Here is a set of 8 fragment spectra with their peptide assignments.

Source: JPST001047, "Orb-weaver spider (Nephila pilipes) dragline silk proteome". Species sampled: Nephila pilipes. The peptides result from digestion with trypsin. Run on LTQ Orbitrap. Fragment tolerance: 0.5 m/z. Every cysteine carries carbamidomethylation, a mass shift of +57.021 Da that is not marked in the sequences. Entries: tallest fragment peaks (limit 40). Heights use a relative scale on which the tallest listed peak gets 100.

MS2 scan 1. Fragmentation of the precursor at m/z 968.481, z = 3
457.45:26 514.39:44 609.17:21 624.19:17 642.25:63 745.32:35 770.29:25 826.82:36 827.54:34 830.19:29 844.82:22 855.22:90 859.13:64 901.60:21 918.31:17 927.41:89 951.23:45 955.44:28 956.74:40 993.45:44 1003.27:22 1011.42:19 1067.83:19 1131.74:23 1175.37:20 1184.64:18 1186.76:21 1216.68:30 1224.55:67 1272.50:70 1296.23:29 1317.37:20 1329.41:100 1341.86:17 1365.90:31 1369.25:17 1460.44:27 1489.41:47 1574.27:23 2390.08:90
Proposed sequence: GPGQQGPGGLGGAAAAAAAGGLGGFGAGQQGPGQR
ID confidence: 0.90
Molecular formula: C121H191N43O41; Bonds covered: 12 of 34; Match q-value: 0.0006; Residues whose order the peaks leave open: G1-A19, G33-R35
Peak annotations: 457.45 y4, 514.39 y5, 609.17 y13^2, 624.19 y6-H2O or b16^2, 642.25 y6, 770.29 y7, 827.54 y8, 844.82 b22^2, 901.60 b24^2, 955.44 y10, 1003.27 b26^2, 1067.83 b28^2, 1131.74 b29^2, 1186.76 b30-H2O^2, 1216.68 y13, 1224.55 b31^2, 1272.50 b32^2, 1329.41 y14, 1460.44 b19, 2390.08 b30

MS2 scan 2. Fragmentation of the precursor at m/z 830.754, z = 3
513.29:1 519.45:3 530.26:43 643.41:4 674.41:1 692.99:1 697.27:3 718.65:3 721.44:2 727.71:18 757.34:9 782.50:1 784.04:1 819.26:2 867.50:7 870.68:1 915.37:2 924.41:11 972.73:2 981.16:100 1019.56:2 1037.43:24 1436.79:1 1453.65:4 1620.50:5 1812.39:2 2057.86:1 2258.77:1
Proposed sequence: IPSGGGGGGGLNIPSGGGGGGGLNIPSGGGR
ID confidence: 0.90
Molecular formula: C102H168N36O37; Bonds covered: 7 of 30; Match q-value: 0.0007; Protein's organism: Nephila pilipes; Residues whose order the peaks leave open: I1-G10, L11-I13, P14-G22, S27-R31
Peak annotations: 519.45 b13^2, 530.26 y6, 643.41 y7, 697.27 b10, 727.71 y18^2, 757.34 y8, 867.50 b23^2, 924.41 b12 or b24^2, 972.73 b25-NH3^2, 981.16 b25^2, 1019.56 b13-H2O, 1037.43 b13, 1453.65 y18, 1620.50 b22, 2057.86 b26

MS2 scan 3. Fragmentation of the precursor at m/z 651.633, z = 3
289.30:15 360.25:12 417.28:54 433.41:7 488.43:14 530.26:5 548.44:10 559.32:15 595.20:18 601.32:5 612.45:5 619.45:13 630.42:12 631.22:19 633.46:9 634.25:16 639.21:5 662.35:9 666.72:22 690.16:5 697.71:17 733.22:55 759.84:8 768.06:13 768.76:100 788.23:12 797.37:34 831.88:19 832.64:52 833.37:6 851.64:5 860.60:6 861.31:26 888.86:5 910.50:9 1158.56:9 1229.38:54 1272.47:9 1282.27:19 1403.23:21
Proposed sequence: GYGPGYGGEGASGAAAAAAGAGGR
ID confidence: 0.90
Molecular formula: C81H121N27O30; Bonds covered: 9 of 23; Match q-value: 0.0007; Protein's organism: Nephila pilipes; Residues whose order the peaks leave open: G1-Y6, G7-G10, A11-A16, G23-R24
Peak annotations: 289.30 y3, 360.25 y4, 417.28 y5, 488.43 y6, 530.26 y14^2, 559.32 y7, 595.20 b6, 612.45 y8-H2O, 630.42 y8, 634.25 b7-H2O, 662.35 b16^2, 697.71 b17^2, 733.22 b18^2, 759.84 b19-H2O^2, 768.76 b19^2, 797.37 b20^2, 832.64 b21^2, 861.31 b22^2

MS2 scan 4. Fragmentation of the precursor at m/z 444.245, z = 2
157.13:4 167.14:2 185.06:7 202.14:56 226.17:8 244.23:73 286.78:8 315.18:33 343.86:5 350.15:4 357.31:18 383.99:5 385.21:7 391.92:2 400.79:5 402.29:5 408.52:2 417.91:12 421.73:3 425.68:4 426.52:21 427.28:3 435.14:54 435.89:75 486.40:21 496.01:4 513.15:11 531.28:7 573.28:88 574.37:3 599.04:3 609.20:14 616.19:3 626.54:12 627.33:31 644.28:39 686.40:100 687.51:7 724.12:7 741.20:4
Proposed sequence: SNLSEIPK
ID confidence: 0.99
Molecular formula: C38H66N10O14; Bonds covered: 6 of 7; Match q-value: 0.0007; Protein's organism: Nephila pilipes; Residues whose order the peaks leave open: P7-K8
Peak annotations: 185.06 b2-NH3, 202.14 b2, 226.17 y2-H2O, 244.23 y2, 315.18 b3, 343.86 y6^2, 357.31 y3, 385.21 b4-NH3, 400.79 y7^2, 402.29 b4, 435.14 precursor-H2O^2, 486.40 y4, 513.15 b5-H2O, 531.28 b5, 573.28 y5, 574.37 y5 isotope, 627.33 b6-NH3, 644.28 b6, 686.40 y6, 687.51 y6 isotope

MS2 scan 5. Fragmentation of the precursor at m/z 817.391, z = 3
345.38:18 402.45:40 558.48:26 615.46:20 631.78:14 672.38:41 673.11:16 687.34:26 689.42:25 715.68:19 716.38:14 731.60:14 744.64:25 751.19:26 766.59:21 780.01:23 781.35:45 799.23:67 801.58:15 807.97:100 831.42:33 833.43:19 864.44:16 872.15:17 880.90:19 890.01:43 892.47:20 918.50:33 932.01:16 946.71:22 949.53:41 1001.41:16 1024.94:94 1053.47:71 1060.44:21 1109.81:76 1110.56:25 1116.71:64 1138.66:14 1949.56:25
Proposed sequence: GYGGNAGLGGGAGAGAGAGGAGGYGGGVGLGR
ID confidence: 0.90
Molecular formula: C101H156N36O36; Bonds covered: 15 of 31; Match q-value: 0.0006; Protein's organism: Nephila pilipes; Residues whose order the peaks leave open: G1-N5, A6-G13, G15-A16, G17-G19, G23-Y24, G27-V28
Peak annotations: 345.38 y3, 402.45 y4, 558.48 y6, 615.46 y7, 631.78 y16^2, 672.38 y8, 687.34 b19^2, 715.68 b20^2, 731.60 y19^2, 780.01 b22^2, 799.23 b23-H2O^2, 833.43 a11, 880.90 y24^2 or b24-H2O^2, 890.01 b24^2, 892.47 y10, 918.50 b25^2, 946.71 b26^2, 949.53 y11, 1001.41 y27^2, 1024.94 b28^2, 1053.47 b29^2, 1060.44 b14, 1109.81 b30^2, 1116.71 y14-H2O, 1138.66 b31^2

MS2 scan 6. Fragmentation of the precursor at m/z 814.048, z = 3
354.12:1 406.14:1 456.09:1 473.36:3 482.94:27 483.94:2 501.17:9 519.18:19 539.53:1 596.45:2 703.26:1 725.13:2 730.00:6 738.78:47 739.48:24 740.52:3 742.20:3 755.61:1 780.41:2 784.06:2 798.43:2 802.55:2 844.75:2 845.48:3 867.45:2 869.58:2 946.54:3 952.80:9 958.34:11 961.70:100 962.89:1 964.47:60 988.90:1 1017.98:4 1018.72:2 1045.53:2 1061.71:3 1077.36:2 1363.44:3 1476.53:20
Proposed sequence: GGGFSIPSGGGGGGGFNIPSGGGSGGGGFK
ID confidence: 0.90
Molecular formula: C105H154N32O36; Bonds covered: 7 of 29; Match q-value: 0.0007; Protein's organism: Nephila pilipes; Residues whose order the peaks leave open: G1-F4, P7-S8, G9-N17, S20-K30
Peak annotations: 482.94 y12^2, 501.17 b6-H2O, 519.18 b6, 730.00 b18-H2O^2, 738.78 b18^2, 742.20 b9-H2O, 867.45 y11, 869.58 y22^2, 946.54 y12-H2O, 952.80 y24-H2O^2 or y24-NH3^2, 961.70 y24^2, 964.47 y12, 1017.98 y25^2, 1061.71 y26^2, 1363.44 b17, 1476.53 b18

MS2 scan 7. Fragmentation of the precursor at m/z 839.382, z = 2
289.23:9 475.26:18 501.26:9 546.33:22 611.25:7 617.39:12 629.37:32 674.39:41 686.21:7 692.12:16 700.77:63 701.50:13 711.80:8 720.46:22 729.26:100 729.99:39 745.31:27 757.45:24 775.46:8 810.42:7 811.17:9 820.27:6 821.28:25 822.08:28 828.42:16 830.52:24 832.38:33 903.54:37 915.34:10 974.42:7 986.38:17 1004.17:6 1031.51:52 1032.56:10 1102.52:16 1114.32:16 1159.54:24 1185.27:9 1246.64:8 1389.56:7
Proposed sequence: GYGPGSGAGAAAAAGSGEGGR
ID confidence: 0.99
Molecular formula: C67H104N24O27; Bonds covered: 12 of 20; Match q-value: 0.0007; Protein's organism: Nephila pilipes; Residues whose order the peaks leave open: P4-G5, A12-S16, G17-E18, G19-R21
Peak annotations: 289.23 y3, 475.26 y5, 501.26 b6-H2O, 629.37 b8-H2O, 686.21 b9-H2O, 700.77 y18^2, 720.46 y19-H2O^2, 729.26 y19^2, 757.45 b10-H2O, 775.46 b10, 811.17 y20^2, 828.42 b11-H2O, 830.52 precursor-H2O^2, 832.38 y10, 903.54 y11, 974.42 y12, 1031.51 y13, 1032.56 y13 isotope, 1102.52 y14, 1159.54 y15, 1246.64 y16, 1389.56 b18

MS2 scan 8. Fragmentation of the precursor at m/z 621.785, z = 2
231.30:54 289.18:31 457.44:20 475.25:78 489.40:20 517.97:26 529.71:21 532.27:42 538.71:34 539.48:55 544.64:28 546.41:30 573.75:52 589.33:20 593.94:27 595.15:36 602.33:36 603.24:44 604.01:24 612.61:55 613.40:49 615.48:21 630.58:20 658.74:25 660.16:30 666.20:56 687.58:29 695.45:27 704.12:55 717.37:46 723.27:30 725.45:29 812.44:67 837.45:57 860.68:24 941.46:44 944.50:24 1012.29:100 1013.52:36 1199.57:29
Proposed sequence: TEAESWYQTK
ID confidence: 0.85
Molecular formula: C55H79N13O20; Bonds covered: 5 of 9; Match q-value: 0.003; Protein's organism: Homo sapiens; Residues whose order the peaks leave open: T1-E2, Y7-K10
Peak annotations: 231.30 b2, 539.48 y4, 612.61 precursor-H2O^2, 725.45 y5, 812.44 y6, 941.46 y7, 1012.29 y8